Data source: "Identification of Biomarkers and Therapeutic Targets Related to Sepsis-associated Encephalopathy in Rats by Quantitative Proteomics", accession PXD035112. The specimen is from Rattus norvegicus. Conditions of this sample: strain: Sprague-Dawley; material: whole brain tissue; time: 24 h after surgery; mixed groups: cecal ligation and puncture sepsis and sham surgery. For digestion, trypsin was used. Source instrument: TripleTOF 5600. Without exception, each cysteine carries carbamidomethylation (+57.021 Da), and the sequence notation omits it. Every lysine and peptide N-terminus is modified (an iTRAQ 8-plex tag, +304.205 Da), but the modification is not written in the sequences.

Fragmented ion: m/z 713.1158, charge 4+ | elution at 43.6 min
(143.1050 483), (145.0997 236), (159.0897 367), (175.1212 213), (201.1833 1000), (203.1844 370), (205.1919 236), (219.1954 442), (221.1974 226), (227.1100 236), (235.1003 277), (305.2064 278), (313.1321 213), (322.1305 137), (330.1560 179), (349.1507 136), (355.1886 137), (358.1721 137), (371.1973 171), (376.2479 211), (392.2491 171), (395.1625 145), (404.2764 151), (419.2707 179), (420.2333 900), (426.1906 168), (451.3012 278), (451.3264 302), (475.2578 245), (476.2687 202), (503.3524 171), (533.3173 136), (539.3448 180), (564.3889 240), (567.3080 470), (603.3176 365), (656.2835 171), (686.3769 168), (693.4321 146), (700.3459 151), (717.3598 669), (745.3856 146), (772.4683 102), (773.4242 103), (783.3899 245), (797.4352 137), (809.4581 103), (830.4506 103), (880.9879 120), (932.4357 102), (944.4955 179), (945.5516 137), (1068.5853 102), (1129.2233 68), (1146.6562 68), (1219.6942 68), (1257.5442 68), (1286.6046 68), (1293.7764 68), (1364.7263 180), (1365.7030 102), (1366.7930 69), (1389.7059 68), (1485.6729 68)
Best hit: DFFSMKPEWENLNQSNVR
Confidence: 0.99
PTMs: only the fixed ones
Formula: C113[13C]14H193N33[15N]2O37S
Calculated monoisotopic mass: 2848.4428 Da
Backbone bonds with an ion: 10 of 17
Residues the ladder does not order: F3-M5, P7-E10, S15-V17
Peak labels:
| m/z | ion |
|---|---|
| 175.1212 | y1+ |
| 475.2578 | y4+ |
| 603.3176 | y5+ |
| 717.3598 | y6+ |
| 830.4506 | y7+ |
| 944.4955 | y8+ |
| 1485.6729 | y12+ |
| 420.2333 | b1+ |
| 567.3080 | b2+ |
| 932.4357 | b5+ |
| 1364.7263 | b6+ |
| 371.1973 | y3-NH3+ |
| 700.3459 | y6-NH3+ |
| 783.3899 | b4-H2O+ |
| 392.2491 | a1+ |
| 686.3769 | a3+ |
| 159.0897 | Imm-W |